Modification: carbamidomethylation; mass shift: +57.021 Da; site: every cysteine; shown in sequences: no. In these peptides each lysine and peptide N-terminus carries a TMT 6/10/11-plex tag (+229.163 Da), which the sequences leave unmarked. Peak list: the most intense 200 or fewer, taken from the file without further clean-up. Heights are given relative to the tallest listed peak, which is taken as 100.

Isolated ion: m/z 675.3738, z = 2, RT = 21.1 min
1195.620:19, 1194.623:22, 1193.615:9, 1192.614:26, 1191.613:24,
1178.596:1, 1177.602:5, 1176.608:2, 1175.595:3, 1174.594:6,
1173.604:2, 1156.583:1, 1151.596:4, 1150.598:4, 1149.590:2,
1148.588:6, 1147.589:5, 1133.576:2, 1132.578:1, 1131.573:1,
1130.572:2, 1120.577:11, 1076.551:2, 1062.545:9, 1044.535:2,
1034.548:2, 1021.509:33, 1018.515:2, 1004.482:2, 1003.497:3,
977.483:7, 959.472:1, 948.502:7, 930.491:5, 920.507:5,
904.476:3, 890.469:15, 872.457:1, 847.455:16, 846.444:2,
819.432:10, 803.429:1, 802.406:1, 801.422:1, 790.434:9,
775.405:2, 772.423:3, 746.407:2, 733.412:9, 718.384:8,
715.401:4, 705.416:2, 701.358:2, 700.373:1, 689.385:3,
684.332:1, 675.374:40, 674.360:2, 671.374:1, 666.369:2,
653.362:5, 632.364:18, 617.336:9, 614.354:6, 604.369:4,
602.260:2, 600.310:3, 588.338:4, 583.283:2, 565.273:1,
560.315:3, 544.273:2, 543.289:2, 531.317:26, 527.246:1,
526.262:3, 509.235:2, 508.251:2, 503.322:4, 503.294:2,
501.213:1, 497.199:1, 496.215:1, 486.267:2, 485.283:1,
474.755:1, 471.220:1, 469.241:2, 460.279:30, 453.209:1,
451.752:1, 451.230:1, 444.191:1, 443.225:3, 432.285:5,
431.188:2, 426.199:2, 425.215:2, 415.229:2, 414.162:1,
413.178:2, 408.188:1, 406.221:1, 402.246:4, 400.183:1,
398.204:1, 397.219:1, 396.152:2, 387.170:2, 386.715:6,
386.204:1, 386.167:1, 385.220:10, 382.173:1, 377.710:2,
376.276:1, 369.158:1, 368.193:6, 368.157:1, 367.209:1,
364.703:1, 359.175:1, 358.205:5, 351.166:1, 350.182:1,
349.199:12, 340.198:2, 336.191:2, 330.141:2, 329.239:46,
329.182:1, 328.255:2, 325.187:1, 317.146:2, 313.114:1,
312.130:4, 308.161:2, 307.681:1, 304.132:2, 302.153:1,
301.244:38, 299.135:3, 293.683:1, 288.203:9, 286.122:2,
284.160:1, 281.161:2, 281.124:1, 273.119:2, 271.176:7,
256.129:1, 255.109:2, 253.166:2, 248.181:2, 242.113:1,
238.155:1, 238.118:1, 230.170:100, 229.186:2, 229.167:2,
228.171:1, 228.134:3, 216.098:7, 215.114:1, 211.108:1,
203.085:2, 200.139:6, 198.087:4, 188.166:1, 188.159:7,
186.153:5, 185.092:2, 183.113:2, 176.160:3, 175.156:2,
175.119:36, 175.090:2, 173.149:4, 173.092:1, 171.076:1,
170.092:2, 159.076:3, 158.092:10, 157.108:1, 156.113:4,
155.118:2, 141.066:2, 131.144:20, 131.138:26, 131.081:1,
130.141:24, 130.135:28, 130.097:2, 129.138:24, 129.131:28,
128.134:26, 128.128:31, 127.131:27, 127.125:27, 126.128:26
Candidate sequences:
1. VMATTGGTNLR - 0.99
Precursor error: -0.4 ppm | Cleavages seen: 10 of 10 | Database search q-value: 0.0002 | Taxon: Rattus norvegicus | Order not shown by the fragments: none
Fragment annotation:
mz,ion
126.128,tag reporter
127.125,tag reporter
127.131,tag reporter
128.128,tag reporter
128.134,tag reporter
129.131,tag reporter
129.138,tag reporter
130.135,tag reporter
130.141,tag reporter
131.081,TG-CO internal
131.138,tag reporter
131.144,tag reporter
141.066,TG-H2O internal
157.108,y1-H2O
158.092,y1-NH3
159.076,TG internal
173.092,AT internal
175.090,MA-CO internal
175.119,y1
198.087,TN-H2O internal
200.139,NL-CO internal
203.085,MA internal
216.098,TN internal
228.134,NL internal
230.170,intact tag
255.109,GTN-H2O internal
271.176,y2-NH3
273.119,GTN internal
286.122,MAT-H2O internal
288.203,y2
301.244,a1
304.132,MAT internal
317.146,TTGG internal
329.182,TNL internal
329.239,b1
330.141,GGTN internal
385.220,y3-NH3
386.204,GTNL internal
402.246,y3
432.285,a2
460.279,b2
485.283,y4-H2O
486.267,y4-NH3
503.294,y4
503.322,a3
531.317,b3
543.289,y5-NH3
560.315,y5
600.310,y6-NH3
604.369,a4
614.354,b4-H2O
617.336,y6
632.364,b4
666.369,precursor-H2O 2+
675.374,precursor 2+
700.373,y7-H2O
701.358,y7-NH3
705.416,a5
715.401,b5-H2O
718.384,y7
733.412,b5
772.423,b6-H2O
790.434,b6
801.422,y8-H2O
802.406,y8-NH3
819.432,y8
847.455,b7
872.457,y9-H2O
890.469,y9
920.507,a8
930.491,b8-H2O
948.502,b8
1003.497,y10-H2O
1004.482,y10-NH3
1021.509,y10
1034.548,a9
1044.535,b9-H2O
1062.545,b9

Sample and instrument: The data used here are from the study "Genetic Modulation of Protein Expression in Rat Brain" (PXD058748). Sample species: Rattus norvegicus. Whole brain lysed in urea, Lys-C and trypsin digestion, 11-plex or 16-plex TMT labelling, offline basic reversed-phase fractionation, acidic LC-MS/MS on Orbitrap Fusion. The enzyme used for digestion was trypsin. MS/MS on Orbitrap Fusion, fragmentation by HCD.